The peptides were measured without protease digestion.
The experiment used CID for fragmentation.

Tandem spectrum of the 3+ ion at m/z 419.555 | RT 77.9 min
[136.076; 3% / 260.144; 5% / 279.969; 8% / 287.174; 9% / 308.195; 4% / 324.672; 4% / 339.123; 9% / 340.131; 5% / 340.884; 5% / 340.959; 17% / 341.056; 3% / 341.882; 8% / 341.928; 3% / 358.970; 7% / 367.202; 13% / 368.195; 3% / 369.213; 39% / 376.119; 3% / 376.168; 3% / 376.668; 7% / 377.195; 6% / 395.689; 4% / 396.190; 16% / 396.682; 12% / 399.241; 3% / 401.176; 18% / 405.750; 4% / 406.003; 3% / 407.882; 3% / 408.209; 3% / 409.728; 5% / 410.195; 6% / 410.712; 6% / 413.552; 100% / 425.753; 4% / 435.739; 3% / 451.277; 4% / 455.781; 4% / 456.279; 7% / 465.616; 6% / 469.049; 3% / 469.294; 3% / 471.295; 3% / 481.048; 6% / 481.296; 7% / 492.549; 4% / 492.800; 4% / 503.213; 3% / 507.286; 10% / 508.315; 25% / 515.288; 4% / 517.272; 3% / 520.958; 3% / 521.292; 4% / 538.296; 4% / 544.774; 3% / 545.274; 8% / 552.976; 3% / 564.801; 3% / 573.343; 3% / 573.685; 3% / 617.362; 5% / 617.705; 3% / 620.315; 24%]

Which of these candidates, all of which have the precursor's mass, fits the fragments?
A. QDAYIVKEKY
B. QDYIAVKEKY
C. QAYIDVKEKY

Answer: B (QDYIAVKEKY).

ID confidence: highly likely
Labelled peaks: 369.213 is y6++ | 425.753 is y7++ | 507.286 is y8++ | 564.801 is y9++ | 409.728 is b7++ | 538.296 is b9++ | 503.213 is b4-NH3+ | 413.552 is parent-H2O+++ | 136.076 is immonium Y